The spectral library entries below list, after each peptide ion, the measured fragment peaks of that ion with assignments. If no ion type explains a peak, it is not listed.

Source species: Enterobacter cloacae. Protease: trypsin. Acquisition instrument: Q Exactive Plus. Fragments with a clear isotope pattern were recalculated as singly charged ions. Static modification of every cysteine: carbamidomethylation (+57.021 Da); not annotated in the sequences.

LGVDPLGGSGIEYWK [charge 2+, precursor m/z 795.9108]
171.113 45 b2
270.181 27 b3
333.192 34 y2
385.208 100 b4
496.256 30 y3
625.297 13 y4
939.457 15 y8
Certainty: 0.99